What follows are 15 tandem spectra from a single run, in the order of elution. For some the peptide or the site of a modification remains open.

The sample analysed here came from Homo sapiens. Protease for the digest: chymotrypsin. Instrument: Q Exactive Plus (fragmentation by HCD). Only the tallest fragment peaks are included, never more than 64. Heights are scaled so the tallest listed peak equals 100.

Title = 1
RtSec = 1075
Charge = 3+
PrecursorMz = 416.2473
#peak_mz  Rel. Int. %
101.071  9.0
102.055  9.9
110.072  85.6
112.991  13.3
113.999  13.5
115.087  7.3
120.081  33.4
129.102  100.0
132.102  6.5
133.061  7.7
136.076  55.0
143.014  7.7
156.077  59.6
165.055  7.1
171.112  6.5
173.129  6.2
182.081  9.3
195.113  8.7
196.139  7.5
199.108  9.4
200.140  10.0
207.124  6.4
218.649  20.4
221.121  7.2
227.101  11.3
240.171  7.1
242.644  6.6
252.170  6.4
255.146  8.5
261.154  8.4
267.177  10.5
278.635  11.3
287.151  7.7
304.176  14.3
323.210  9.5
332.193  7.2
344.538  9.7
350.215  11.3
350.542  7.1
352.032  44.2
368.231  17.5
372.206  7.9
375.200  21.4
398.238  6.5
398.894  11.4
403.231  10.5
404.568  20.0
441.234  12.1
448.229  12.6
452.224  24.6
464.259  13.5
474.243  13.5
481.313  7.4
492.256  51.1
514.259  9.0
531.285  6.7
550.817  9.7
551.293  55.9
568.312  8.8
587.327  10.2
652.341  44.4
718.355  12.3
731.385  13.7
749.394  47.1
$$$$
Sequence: KKLQPTVRNY 0.99
Molecular formula: C56H95N17O15; Share of listed intensity explained: 36%; Peptide ends: one end was not made by the enzyme; Order not shown by the fragments: L3-Q4, R8-N9
Identified fragments: 129.102 -> b2++, 551.293 -> y4, 136.076 -> imm(Y), 749.394 -> y6, 652.341 -> y5, 452.224 -> y3, 375.200 -> y6++, 731.385 -> y6-H2O, 550.817 -> y9-H2O++, 182.081 -> y1, 101.071 -> imm(Q), 481.313 -> b4-NH3, 240.171 -> b2-NH3

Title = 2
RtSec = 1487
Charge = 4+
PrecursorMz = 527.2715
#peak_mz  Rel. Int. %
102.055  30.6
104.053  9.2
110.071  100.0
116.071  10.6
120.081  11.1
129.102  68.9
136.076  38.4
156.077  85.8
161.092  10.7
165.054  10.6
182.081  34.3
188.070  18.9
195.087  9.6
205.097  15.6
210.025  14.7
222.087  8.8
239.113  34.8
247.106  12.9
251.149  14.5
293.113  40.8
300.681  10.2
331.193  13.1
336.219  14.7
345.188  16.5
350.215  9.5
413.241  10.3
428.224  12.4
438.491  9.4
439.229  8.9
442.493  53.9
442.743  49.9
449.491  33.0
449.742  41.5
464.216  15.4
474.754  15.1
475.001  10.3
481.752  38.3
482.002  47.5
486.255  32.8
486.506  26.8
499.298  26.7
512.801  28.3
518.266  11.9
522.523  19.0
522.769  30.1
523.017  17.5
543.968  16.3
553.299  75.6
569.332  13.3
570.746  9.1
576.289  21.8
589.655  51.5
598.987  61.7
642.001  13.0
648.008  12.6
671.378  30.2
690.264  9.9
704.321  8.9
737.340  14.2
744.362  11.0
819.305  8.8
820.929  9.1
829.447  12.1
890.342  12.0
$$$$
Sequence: RRTVSVPVEGRPHGEHEY selected as M+1 0.85 or anything else 0.15
Molecular formula: C90H141N31O28; Share of listed intensity explained: 34%; Organism: Homo sapiens; Order not shown by the fragments: R1-S5, P7-E9, G10-R11, P12-E15
Identified fragments: 110.071 -> imm(H), 553.299 -> b15+++, 598.987 -> b16+++, 293.113 -> y2-H2O, 136.076 -> imm(Y), 182.081 -> y1, 102.055 -> imm(E), 522.769 -> p-NH3++++, 512.801 -> b9++, 522.523 -> p-H2O++++, 523.017 -> p-NH3++++ 13C, 642.001 -> b17+++, 829.447 -> b15++, 413.241 -> b11+++, 300.681 -> b5++, 350.215 -> b6++, 820.929 -> b15-NH3++

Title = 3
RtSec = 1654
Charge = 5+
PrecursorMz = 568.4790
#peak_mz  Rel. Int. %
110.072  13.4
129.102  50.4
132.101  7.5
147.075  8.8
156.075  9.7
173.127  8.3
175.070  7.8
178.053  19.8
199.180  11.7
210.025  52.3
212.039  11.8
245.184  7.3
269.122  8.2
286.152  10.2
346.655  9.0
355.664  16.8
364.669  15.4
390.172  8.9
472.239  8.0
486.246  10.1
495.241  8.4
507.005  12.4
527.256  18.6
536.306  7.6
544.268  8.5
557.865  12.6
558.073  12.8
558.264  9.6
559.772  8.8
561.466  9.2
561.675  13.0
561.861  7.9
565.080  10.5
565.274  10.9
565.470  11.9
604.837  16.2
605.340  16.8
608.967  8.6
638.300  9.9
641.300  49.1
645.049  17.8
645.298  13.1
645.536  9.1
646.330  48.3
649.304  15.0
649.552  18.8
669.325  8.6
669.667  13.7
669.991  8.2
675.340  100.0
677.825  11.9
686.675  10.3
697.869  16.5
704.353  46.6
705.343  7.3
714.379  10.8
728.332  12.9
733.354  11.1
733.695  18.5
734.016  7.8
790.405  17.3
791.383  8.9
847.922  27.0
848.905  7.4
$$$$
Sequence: ERPSGNSSSGGKN[+0.9840]GQGEPARVRC[+57.0215]SHLL 0.90
Molecular formula: C113H188N42O42S; Share of listed intensity explained: 48%; Organism: Homo sapiens; Order not shown by the fragments: E1-R2, P3-G5, G10-K12, G14-Q15, G16-E17, P18-H25
Identified fragments: 675.340 -> y19+++, 641.300 -> b6, 646.330 -> y18+++, 704.353 -> y20+++, 847.922 -> y15++, 527.256 -> b5, 733.695 -> y21+++ 13C, 790.405 -> y14++, 355.664 -> b7-H2O++, 605.340 -> y10++ 13C, 697.869 -> y12++, 604.837 -> y10++, 364.669 -> b7++, 110.072 -> imm(H), 728.332 -> b7, 733.354 -> y21+++, 286.152 -> b2, 147.075 -> internal SS-CO, 269.122 -> b2-NH3, 175.070 -> internal SS, 132.101 -> y1, 245.184 -> y2

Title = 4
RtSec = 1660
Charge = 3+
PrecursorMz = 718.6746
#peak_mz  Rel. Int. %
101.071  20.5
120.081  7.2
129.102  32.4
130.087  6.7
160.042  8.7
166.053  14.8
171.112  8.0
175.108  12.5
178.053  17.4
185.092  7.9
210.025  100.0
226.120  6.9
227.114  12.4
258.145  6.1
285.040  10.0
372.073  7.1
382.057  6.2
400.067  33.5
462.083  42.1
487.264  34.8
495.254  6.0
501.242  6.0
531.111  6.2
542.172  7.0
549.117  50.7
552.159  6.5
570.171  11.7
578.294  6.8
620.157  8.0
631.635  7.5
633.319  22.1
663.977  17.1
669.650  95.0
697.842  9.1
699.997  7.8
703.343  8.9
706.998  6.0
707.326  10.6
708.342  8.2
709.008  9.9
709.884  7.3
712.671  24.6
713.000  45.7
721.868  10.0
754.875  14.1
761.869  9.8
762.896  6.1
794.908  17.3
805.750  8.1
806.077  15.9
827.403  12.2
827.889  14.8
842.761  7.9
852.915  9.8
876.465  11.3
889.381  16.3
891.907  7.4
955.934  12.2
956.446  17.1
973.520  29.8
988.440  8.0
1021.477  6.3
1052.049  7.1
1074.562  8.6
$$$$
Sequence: SRQEMQEVQSSRSGR[+14.0157]GGNF 0.35 or anything else 0.65
Identified fragments: 713.000 -> p-NH3+++, 712.671 -> p-H2O+++, 633.319 -> y12++, 101.071 -> imm(Q), 889.381 -> b7, 227.114 -> b2-NH3, 955.934 -> y17++, 827.403 -> y15++, 761.869 -> y14++, 697.842 -> y13++, 708.342 -> y7, 988.440 -> b8, 891.907 -> y16++, 120.081 -> imm(F), 1021.477 -> y10-NH3, 501.242 -> b4

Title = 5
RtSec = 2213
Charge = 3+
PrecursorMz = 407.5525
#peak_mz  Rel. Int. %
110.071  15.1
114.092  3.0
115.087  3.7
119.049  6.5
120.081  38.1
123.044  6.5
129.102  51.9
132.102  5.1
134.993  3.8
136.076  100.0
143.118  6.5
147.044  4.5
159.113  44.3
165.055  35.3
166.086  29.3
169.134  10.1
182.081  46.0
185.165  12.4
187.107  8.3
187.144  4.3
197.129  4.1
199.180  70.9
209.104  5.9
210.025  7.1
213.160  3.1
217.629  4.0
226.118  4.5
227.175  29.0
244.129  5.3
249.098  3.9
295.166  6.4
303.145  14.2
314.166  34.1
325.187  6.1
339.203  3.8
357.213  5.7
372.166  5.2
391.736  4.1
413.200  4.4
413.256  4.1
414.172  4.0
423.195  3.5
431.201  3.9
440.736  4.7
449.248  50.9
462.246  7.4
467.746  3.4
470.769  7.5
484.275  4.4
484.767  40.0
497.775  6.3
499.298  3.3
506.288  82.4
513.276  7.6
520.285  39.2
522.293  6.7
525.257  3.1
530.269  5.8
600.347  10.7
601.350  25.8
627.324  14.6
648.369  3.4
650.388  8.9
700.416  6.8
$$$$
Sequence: RLNELRDAAY 0.99
Molecular formula: C52H85N17O17; Share of listed intensity explained: 29%; Organism: Homo sapiens; Peptide ends: one end was not made by the enzyme; Order not shown by the fragments: R1-E4, L5-R6
Identified fragments: 136.076 -> imm(Y), 449.248 -> b7++, 182.081 -> y1, 484.767 -> b8++, 520.285 -> b9++, 513.276 -> b4, 440.736 -> b7-NH3++, 391.736 -> b6++

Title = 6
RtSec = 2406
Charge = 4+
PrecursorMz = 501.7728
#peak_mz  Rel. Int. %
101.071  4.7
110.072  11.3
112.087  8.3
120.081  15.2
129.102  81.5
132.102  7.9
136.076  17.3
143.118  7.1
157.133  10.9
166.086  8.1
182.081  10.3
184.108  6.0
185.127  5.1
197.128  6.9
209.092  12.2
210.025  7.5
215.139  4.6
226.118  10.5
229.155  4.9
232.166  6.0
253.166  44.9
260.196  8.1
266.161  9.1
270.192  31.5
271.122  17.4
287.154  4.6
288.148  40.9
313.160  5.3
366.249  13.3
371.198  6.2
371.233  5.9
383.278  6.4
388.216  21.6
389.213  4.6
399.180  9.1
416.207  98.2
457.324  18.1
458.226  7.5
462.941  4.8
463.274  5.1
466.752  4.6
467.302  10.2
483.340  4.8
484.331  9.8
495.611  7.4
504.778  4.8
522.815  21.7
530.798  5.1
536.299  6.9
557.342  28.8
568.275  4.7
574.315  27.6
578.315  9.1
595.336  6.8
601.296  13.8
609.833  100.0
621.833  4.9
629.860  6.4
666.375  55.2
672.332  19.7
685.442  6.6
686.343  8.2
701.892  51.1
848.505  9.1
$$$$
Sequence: NKDGSVAIASKPREVREF selected as M+1 0.90
Molecular formula: C86H143N27O28; Share of listed intensity explained: 31%; Organism: Homo sapiens; Order not shown by the fragments: N1-V6, P12-V15, R16-E17
Identified fragments: 609.833 -> y10++, 666.375 -> y11++, 701.892 -> y12++, 574.315 -> y9++, 672.332 -> b7, 120.081 -> imm(F), 601.296 -> b6, 226.118 -> y3++, 112.087 -> imm(R-NH3), 166.086 -> y1, 536.299 -> b11++, 530.798 -> y8++, 466.752 -> y7++

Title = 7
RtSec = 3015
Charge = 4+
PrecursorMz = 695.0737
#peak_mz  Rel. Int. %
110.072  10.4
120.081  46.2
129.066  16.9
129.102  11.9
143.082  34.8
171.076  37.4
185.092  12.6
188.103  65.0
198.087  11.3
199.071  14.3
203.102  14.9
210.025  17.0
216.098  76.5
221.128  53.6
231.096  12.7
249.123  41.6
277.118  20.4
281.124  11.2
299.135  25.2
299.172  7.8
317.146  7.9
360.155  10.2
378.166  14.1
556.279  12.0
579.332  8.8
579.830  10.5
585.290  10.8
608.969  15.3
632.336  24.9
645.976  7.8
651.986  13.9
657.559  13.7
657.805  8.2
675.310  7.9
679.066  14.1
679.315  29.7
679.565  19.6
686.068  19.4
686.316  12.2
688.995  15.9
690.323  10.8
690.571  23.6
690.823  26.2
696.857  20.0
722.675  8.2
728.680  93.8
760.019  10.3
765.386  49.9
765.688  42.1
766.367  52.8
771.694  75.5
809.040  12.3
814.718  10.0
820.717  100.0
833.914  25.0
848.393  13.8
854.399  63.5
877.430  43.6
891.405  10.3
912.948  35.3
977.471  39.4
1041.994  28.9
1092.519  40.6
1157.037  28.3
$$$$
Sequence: NTTFETEEASHHEAC[+57.0215]VRLRPQTY selected as M+1 0.99
Molecular formula: C117H178N36O41S; Share of listed intensity explained: 72%; Organism: Homo sapiens; Order not shown by the fragments: N1-T2, A14-Y23
Identified fragments: 820.717 -> y20+++, 728.680 -> y18+++, 216.098 -> b2, 771.694 -> y19+++, 188.103 -> a2, 854.399 -> y21+++, 221.128 -> internal TF-CO, 765.386 -> y12++, 120.081 -> imm(F), 877.430 -> y14++, 249.123 -> internal TF, 1092.519 -> y18++, 977.471 -> y16++, 912.948 -> y15++, 1041.994 -> y17++, 1157.037 -> y19++, 690.823 -> p-NH3++++ 13C, 299.135 -> b3-H2O, 833.914 -> y13++, 632.336 -> y10++, 690.571 -> p-NH3++++, 277.118 -> internal FE, 696.857 -> y11++, 608.969 -> y15+++, 203.102 -> internal TT, 199.071 -> b2-NH3, 378.166 -> internal TFE, 651.986 -> y16+++, 231.096 -> internal ET, 185.092 -> internal TT-H2O, 556.279 -> y13+++, 198.087 -> b2-H2O, 690.323 -> p-H2O++++, 585.290 -> y14+++, 110.072 -> imm(H), 360.155 -> internal TFE-H2O, 317.146 -> b3

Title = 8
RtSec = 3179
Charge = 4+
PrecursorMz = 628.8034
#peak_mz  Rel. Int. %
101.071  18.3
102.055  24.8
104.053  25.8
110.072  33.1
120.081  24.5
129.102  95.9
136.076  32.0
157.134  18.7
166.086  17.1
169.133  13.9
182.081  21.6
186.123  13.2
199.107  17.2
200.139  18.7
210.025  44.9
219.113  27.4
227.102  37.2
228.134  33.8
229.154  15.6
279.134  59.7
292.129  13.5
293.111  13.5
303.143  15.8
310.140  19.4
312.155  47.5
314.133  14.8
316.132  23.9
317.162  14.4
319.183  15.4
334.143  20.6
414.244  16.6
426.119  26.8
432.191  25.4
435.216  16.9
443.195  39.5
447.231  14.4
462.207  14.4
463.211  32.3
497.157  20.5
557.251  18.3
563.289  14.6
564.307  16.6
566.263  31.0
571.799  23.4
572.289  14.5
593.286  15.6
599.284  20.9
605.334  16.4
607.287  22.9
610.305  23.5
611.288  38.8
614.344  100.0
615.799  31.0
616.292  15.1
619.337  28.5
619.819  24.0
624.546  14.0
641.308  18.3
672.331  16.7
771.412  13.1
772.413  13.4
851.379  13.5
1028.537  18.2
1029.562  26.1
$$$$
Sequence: KNRDVEMGNSVIEEN[+0.9840]EMKKPY selected as M+1 0.80 or KNRDVEMGNSVIEENEMKKPY selected as M+2 0.05
The 1 Da shift has two readings: isotope or deamidation.
Organism: Homo sapiens
Identified fragments (best match): 279.134 -> y2, 136.076 -> imm(Y), 566.263 -> b10++, 615.799 -> b11++, 104.053 -> imm(M), 102.055 -> imm(E), 607.287 -> b11-NH3++, 182.081 -> y1, 641.308 -> y10++

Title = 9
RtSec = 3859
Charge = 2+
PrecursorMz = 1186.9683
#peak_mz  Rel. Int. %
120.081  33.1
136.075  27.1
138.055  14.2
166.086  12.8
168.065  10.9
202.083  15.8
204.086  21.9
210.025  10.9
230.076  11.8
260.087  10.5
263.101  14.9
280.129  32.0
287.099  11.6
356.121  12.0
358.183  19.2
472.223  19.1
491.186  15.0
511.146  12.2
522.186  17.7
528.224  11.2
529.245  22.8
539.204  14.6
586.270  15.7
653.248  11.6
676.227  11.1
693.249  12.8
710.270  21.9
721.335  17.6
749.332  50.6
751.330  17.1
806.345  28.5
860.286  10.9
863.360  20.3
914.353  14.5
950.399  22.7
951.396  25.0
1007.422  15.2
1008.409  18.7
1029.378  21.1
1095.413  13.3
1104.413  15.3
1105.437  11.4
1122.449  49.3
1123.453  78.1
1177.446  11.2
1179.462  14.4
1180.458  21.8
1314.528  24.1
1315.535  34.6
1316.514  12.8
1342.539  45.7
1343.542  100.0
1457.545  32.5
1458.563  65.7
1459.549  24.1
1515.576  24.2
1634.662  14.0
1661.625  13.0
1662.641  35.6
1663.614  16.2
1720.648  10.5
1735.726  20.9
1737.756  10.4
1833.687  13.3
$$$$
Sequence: GGSRGGGGYGGSGDGYN[+0.9840]GFGNDGSNF selected as M+2 0.90
Molecular formula: C97H131N31O40; Share of listed intensity explained: 67%; Organism: Homo sapiens; Order not shown by the fragments: G1-S3, G18-F19, D22-S24
Identified fragments: 1343.542 -> b16 13C, 1123.453 -> b14 13C, 749.332 -> b9, 1122.449 -> b14, 1342.539 -> b16, 1662.641 -> b19 13C, 120.081 -> imm(F), 1457.545 -> b17, 280.129 -> y2, 806.345 -> b10, 136.075 -> imm(Y), 951.396 -> b12 13C, 529.245 -> b7, 950.399 -> b12, 710.270 -> y7, 1180.458 -> b15 13C, 1029.378 -> y10, 863.360 -> b11, 358.183 -> b4, 472.223 -> b6, 522.186 -> y5-NH3, 721.335 -> a9, 202.083 -> b3, 586.270 -> b8, 1007.422 -> b13, 263.101 -> y2-NH3, 539.204 -> y5, 914.353 -> y9, 1179.462 -> b15, 1661.625 -> b19, 693.249 -> y7-NH3, 166.086 -> y1, 230.076 -> internal ND, 653.248 -> y6, 287.099 -> internal GND, 1105.437 -> b14-NH3, 1177.446 -> p-NH3++, 260.087 -> internal SGD

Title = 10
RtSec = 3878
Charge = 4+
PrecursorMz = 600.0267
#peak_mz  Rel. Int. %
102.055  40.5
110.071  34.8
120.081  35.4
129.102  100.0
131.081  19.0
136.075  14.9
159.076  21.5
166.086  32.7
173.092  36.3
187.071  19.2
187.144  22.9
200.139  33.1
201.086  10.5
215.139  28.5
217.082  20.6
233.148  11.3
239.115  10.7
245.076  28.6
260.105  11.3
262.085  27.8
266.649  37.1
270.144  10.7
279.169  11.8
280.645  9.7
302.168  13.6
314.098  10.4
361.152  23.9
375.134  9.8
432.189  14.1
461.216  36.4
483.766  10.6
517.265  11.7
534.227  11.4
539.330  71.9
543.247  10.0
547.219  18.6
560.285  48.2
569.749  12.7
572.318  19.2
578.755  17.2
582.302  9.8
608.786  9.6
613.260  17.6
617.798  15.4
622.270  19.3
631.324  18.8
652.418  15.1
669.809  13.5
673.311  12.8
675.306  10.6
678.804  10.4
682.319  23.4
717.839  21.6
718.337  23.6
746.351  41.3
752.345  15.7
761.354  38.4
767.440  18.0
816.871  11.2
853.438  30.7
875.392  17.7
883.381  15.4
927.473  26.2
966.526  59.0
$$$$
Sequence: AKTC[+57.0215]VADESAENC[+57.0215]DKSLHTLF selected as M+1 0.99
Molecular formula: C99H158N28O37S2; Share of listed intensity explained: 40%; Organism: Homo sapiens; Order not shown by the fragments: A1-K2, T3-C4, N12-T19
Identified fragments: 560.285 -> b5, 746.351 -> b7, 102.055 -> imm(E), 761.354 -> y13++, 461.216 -> b4, 120.081 -> imm(F), 110.071 -> imm(H), 200.139 -> b2, 166.086 -> y1, 361.152 -> internal TC[+57.0215]V, 718.337 -> y12++ 13C, 682.319 -> y11++, 717.839 -> y12++, 631.324 -> b6, 875.392 -> b8, 752.345 -> y13-H2O++, 617.798 -> y10++, 883.381 -> y15++, 432.189 -> internal TC[+57.0215]VA, 673.311 -> y11-H2O++, 279.169 -> y2, 816.871 -> y14-H2O++, 280.645 -> b5++, 608.786 -> y10-H2O++

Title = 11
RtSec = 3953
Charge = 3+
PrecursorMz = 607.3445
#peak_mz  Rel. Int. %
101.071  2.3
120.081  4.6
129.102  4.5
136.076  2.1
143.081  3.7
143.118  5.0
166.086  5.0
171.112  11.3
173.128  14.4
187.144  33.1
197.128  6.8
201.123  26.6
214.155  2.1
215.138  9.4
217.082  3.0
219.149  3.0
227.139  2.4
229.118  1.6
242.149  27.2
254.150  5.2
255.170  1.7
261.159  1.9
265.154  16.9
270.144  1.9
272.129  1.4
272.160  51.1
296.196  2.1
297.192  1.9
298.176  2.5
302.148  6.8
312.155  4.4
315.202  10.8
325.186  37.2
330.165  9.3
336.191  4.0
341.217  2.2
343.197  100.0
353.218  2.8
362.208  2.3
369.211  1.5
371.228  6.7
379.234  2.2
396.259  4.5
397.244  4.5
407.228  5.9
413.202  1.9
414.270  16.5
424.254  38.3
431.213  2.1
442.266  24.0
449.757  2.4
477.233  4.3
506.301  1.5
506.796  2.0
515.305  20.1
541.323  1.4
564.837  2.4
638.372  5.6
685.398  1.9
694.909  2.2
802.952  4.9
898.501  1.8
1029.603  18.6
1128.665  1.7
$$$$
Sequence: TLDTIFVPNTGKKSGKL selected as M+1 0.90
Molecular formula: C82H139N21O25; Share of listed intensity explained: 22%; Organism: Homo sapiens; Order not shown by the fragments: T1-L2, P8-L17
Identified fragments: 187.144 -> a2, 515.305 -> y10++, 1029.603 -> y10, 215.138 -> b2, 330.165 -> b3, 197.128 -> b2-H2O, 638.372 -> y12++, 802.952 -> y15++, 120.081 -> imm(F), 312.155 -> b3-H2O, 477.233 -> internal DTIF, 564.837 -> y11++, 362.208 -> internal TIF, 694.909 -> y13++, 431.213 -> b4, 506.796 -> y10-NH3++, 413.202 -> b4-H2O, 1128.665 -> y11, 506.301 -> y10-H2O++

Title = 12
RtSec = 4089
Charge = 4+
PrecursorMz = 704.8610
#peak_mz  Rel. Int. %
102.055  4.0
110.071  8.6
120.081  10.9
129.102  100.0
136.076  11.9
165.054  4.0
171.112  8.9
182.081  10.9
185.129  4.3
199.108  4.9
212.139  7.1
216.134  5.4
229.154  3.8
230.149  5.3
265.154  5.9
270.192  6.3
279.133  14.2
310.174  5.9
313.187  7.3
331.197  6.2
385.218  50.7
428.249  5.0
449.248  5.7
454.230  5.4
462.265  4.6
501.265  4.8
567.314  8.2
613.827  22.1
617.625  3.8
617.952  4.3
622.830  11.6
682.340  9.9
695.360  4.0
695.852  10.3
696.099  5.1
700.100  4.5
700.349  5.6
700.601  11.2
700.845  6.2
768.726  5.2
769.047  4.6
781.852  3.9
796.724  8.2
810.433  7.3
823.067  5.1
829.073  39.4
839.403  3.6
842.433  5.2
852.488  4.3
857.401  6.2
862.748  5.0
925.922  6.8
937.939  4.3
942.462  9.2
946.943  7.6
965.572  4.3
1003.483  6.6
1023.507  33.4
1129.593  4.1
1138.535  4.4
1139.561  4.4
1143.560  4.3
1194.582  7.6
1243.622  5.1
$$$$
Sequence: KTTPPVEVLHEN[+0.9840]ESGGSEIKDIGSKY selected as M+1 0.70 or KTTPPVEVLHENESGGSEIKDIGSKY selected as M+2 0.20
The 1 Da shift has two readings: isotope or deamidation.
Organism: Homo sapiens
Identified fragments (best match): 829.073 -> y23+++, 136.076 -> imm(Y), 700.601 -> p-NH3++++ 13C, 182.081 -> y1, 682.340 -> y6, 110.071 -> imm(H), 796.724 -> y22+++, 567.314 -> y5, 946.943 -> b18++, 1194.582 -> y22++, 810.433 -> y7, 313.187 -> b3-H2O, 212.139 -> b2-H2O, 925.922 -> y17++, 1003.483 -> b19++, 857.401 -> y16++, 331.197 -> b3, 310.174 -> y2, 700.349 -> p-NH3++++, 454.230 -> y4, 230.149 -> b2, 428.249 -> b4, 862.748 -> y24+++, 199.108 -> y3++, 462.265 -> y8++, 700.100 -> p-H2O++++, 965.572 -> b9, 852.488 -> b8, 937.939 -> b18-H2O++, 102.055 -> imm(E), 617.625 -> y17+++

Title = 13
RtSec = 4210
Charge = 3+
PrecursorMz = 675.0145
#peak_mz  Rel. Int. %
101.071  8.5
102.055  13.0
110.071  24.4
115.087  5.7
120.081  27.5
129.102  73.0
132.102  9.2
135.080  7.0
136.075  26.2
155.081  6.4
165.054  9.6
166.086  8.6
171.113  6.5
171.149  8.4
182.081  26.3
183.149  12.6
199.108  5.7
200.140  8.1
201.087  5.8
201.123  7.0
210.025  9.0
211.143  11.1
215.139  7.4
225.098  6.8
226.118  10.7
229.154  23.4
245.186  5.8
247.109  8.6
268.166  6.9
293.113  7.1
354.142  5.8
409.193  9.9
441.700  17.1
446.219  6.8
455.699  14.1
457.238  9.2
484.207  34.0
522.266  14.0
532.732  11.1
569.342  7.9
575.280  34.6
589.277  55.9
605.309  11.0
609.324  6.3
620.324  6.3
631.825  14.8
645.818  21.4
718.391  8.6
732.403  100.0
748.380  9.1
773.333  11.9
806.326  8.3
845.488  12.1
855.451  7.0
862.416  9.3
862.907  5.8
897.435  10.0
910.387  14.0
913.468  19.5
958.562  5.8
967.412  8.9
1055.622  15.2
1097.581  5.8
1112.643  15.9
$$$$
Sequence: RHDGYGSHGPLLPLPSRY selected as M+1 0.99
Molecular formula: C91H136N28O25; Share of listed intensity explained: 49%; Organism: Homo sapiens; Order not shown by the fragments: R1-D3, G4-S7, P13-L14, P15-R17
Identified fragments: 732.403 -> y6, 589.277 -> b11++, 484.207 -> b9++, 182.081 -> y1, 136.075 -> imm(Y), 110.071 -> imm(H), 645.818 -> b12++, 1112.643 -> y10, 1055.622 -> y9, 455.699 -> b8++, 910.387 -> b8, 522.266 -> y4, 183.149 -> internal PL-CO, 845.488 -> y7, 773.333 -> b7, 211.143 -> internal PL, 532.732 -> b10++, 409.193 -> b3, 967.412 -> b9, 268.166 -> internal GPL, 225.098 -> b4-NH3++, 155.081 -> internal GP, 958.562 -> y8

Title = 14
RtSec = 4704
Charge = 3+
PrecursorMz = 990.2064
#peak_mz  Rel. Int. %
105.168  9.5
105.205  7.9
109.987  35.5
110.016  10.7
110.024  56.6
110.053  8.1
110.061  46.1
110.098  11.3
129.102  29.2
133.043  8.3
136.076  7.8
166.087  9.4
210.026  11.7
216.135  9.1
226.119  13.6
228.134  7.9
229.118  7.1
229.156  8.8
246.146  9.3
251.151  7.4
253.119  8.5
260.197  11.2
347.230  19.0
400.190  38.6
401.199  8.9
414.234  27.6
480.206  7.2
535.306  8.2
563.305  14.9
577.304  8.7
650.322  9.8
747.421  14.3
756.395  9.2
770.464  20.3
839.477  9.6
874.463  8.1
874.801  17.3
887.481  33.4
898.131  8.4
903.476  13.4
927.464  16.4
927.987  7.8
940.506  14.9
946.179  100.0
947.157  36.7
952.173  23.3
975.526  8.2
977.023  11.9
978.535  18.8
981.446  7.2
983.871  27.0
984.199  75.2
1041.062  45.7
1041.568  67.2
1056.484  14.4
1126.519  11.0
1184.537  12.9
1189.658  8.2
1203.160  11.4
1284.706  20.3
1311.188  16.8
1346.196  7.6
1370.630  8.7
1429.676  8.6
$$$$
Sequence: RQDGVLAVTC[+57.0215]AQEGVIRVKPQVSESKL selected as M+1 0.90
Molecular formula: C126H219N39O41S; Share of listed intensity explained: 40%; Organism: Homo sapiens; Order not shown by the fragments: R1-D3, G4-V8, C10-Q12, G14-V18, P20-V22, S23-E24, K26-L27
Identified fragments: 984.199 -> p-NH3+++, 1041.568 -> b19++ 13C, 1041.062 -> b19++, 400.190 -> b3, 887.481 -> y8, 983.871 -> p-H2O+++, 770.464 -> y14++, 1284.706 -> y24++, 347.230 -> y3, 1311.188 -> b24++, 563.305 -> y5, 940.506 -> b9, 977.023 -> b18++, 1203.160 -> b22++, 260.197 -> y2, 650.322 -> b12++, 839.477 -> b8, 577.304 -> b11-H2O++, 133.043 -> imm(C(cam)), 1346.196 -> b25-NH3++

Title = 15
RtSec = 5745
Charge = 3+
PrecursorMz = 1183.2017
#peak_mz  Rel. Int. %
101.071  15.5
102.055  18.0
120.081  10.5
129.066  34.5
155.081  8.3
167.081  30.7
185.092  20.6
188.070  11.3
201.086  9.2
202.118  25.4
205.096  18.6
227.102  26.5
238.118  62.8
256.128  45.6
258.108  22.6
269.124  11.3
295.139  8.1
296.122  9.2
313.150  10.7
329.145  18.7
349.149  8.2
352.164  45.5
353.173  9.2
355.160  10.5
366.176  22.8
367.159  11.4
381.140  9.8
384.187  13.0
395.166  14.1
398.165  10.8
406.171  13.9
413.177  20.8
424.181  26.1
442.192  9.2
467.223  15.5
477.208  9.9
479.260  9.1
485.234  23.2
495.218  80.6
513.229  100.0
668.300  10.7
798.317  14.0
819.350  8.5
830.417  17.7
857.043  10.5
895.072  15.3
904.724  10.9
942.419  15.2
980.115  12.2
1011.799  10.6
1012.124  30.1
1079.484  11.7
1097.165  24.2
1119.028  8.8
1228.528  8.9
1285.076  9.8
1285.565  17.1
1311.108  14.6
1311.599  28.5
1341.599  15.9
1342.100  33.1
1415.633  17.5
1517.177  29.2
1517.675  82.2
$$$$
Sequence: GAEPSAPGGGGSPGAC[+57.0215]PALGTKSC[+57.0215]SSSC[+57.0215]AVHDLIFW selected as M+2 0.90
Molecular formula: C150H229N43O51S3; Share of listed intensity explained: 59%; Order not shown by the fragments: G1-A2, P7-S12, P13-V30, H31-I34
Identified fragments: 513.229 -> b6, 1517.675 -> y30++ 13C, 495.218 -> b6-H2O, 238.118 -> internal PSA-H2O, 256.128 -> internal PSA, 352.164 -> y2, 129.066 -> b2, 1517.177 -> y30++, 1311.599 -> y24++ 13C, 424.181 -> b5-H2O, 485.234 -> a6, 366.176 -> internal HDL, 258.108 -> b3, 413.177 -> internal PGGGGS, 205.096 -> y1, 102.055 -> imm(E), 830.417 -> y6, 467.223 -> internal PSAPGG, 101.071 -> a2, 1311.108 -> y24++, 269.124 -> internal PGGG, 313.150 -> internal SAPG, 355.160 -> b4, 120.081 -> imm(F), 477.208 -> internal TKSC[+57.0215], 442.192 -> b5, 479.260 -> internal HDLI